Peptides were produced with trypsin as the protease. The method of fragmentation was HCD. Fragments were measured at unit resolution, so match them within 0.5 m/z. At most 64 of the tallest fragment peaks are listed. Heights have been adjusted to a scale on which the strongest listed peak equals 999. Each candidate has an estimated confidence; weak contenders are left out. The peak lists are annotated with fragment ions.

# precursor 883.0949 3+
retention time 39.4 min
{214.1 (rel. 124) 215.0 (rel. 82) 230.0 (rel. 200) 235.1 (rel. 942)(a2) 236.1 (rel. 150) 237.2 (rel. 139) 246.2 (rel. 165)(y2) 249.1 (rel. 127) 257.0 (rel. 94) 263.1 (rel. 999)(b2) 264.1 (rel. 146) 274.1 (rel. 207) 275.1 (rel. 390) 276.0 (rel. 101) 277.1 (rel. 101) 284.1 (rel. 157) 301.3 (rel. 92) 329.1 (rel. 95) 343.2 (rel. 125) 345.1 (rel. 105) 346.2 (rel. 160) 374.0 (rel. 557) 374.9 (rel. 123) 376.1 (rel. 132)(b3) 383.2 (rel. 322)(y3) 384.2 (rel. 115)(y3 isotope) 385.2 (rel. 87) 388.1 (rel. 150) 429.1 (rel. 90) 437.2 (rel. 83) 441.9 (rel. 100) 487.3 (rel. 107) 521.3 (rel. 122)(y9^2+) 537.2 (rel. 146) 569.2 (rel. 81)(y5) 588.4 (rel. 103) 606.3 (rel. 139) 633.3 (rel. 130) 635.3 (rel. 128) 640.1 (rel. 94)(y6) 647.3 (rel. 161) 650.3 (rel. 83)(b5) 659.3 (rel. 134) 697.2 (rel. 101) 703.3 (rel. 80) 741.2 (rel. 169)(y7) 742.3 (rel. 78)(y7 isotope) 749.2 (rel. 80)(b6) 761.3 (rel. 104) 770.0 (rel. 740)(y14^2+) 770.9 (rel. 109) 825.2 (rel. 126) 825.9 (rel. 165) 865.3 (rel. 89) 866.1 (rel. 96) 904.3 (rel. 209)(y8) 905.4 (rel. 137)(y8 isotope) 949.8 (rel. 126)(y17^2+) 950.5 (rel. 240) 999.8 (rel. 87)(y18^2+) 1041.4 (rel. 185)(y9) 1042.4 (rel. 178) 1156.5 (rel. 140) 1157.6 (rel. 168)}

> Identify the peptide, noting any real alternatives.
VYIC(cam)NVMTQPGETLHYTAADHVK
Posterior probability: 0.99
Other contenders: n/a